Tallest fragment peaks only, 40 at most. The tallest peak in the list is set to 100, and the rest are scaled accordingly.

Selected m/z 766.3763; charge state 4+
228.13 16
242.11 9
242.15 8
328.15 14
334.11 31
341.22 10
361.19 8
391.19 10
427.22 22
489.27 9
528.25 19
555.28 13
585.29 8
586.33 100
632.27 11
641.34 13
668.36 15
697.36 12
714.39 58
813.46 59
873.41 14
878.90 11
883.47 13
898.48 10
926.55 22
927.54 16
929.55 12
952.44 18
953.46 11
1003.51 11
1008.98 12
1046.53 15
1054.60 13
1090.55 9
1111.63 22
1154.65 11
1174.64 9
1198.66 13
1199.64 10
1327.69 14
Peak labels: 391.19 is y3 | 528.25 is y4 | 641.34 is y5 | 883.47 is y7 | 1046.53 is y8 | 878.90 is b15++ | 952.44 is b16++ | 1008.98 is b17++
Best hit: SQNRNGEFVLMHVDEFIYELLHSER [0.90]
Modifications: none
Chemical formula: C135H204N38O42S
Matched intensity: 16%
Bonds covered: 7 of 24
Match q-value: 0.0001
From protein: Pre-mRNA-splicing factor 38A (Prpf38a, Q4FK66)
Species: Mus musculus
Observed mass: 3061.476 Da

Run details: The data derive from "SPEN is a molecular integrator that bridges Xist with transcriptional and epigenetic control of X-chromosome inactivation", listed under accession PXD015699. Sample origin: Mus musculus. The sample: material: nuclear extract; extract: GFP-trap immunoprecipitate. Protein digestion was performed with trypsin. The mass spectrometer used was Q Exactive HF-X, with HCD as the fragmentation method.